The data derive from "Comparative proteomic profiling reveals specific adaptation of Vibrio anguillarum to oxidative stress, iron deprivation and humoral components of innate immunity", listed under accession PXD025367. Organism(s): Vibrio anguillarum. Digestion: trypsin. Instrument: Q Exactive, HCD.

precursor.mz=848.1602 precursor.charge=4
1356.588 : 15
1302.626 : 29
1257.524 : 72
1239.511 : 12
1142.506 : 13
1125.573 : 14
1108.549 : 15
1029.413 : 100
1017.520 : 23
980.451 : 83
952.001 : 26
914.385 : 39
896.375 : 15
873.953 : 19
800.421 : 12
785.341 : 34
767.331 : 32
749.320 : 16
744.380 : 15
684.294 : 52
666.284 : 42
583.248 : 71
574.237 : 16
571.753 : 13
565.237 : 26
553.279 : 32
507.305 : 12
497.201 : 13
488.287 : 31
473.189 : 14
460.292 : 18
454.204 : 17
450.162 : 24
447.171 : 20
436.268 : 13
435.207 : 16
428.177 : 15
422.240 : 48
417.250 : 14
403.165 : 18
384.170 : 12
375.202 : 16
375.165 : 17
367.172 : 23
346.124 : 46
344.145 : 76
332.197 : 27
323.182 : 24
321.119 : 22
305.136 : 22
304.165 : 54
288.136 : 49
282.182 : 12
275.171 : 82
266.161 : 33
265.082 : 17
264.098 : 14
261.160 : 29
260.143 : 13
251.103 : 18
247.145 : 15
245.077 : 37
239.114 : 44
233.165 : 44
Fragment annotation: 275.171 y3 +AGK; 422.240 y4 +F; 553.279 y5 +M; 980.451 y9; 1108.549 y10 +K; 1302.626 y12 +GH; 800.421 y15 2+ +IAI; 873.953 y16 2+ +F; 952.001 y18 2+ +GV; 1017.520 y19 2+ +M; 239.114 b2 +HT; 367.172 b3 +Q; 454.204 b4 +S; 583.248 b5 +E; 684.294 b6 +T; 785.341 b7 +T; 914.385 b8 +E; 1029.413 b9 +D; 1142.506 b10 +L; 571.753 b10 2+; 1257.524 b11 +D; 1356.588 b12 +V; 565.237 b5-H2O; 666.284 b6-H2O; 767.331 b7-H2O; 384.170 b7-H2O 2+; 896.375 b8-H2O; 1239.511 b11-H2O; 233.165 FI-CO internal; 245.077 ED internal; 247.145 VF internal; 261.160 FI internal; 266.161 HK internal; 288.136 VMG internal; 304.165 GVF internal; 323.182 GHK internal; 332.197 FIA internal; 344.145 DLD internal; 346.124 TED internal; 403.165 DVMG internal; 417.250 GVFI internal; 428.177 PNTD internal; 435.207 MGVF internal; 436.268 IGHK internal; 447.171 TTED internal; 473.189 EDLD internal
Candidates, best first:
- HTQSETTEDLDVMGVFIAIGHKPNTDMFAGK - 99%
Molecular formula: C147H229N39O49S2; Calculated monoisotopic mass: 3388.6068 Da; Precursor mass error: +1.4 ppm; Explained intensity: 83%; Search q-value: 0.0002; Measured neutral mass: 3388.612 Da